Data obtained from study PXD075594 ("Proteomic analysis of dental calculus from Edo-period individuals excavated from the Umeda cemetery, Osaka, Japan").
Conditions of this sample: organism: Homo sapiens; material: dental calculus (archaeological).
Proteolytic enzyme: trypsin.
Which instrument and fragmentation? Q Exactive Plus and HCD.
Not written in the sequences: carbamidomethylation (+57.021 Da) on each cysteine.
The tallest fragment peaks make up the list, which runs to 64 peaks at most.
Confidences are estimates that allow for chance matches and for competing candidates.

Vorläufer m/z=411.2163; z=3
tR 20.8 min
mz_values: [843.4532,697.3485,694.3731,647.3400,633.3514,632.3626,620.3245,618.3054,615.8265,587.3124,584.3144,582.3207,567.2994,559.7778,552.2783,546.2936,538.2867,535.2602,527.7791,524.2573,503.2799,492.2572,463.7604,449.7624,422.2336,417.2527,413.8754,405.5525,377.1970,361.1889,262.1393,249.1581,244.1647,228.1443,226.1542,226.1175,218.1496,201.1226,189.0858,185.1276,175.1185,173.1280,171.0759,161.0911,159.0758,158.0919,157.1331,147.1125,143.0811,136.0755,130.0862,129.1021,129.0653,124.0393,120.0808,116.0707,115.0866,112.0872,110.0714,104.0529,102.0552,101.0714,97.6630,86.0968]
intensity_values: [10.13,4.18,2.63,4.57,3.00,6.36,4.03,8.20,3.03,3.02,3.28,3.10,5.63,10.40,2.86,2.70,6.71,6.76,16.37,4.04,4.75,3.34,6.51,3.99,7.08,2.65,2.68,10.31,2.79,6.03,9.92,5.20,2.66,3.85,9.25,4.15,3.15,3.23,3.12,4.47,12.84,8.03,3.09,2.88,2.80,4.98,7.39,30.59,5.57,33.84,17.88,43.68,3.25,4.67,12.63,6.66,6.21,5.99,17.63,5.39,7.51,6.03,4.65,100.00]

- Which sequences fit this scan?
  IAGM[Oxidation]PKDQIDK (prob. 99%)

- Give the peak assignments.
  86.0968 Imm-L/I | 101.0714 Imm-Q | 104.0529 Imm-M | 129.1021 y1-H2O | 130.0862 y1-NH3 | 147.1125 y1 | 157.1331 a2 | 185.1276 b2 | 262.1393 y2 | 422.2336 y7^2 | 492.2572 y9-CH4SO^2 | 503.2799 y4 | 524.2573 y9^2 | 527.7791 y10-CH4SO^2 | 559.7778 y10^2 | 582.3207 int PKDQI | 618.3054 y5 | 697.3485 int PKDQID | 843.4532 y7

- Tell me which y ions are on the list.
  y1, y2, y4, y5, y7, y9 and y10.

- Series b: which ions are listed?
  b2.

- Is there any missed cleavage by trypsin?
  1, located after K6.

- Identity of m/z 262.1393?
  m/z 262.1393 is assigned as y2, that is, the last 2 residues (DK), charge 1+.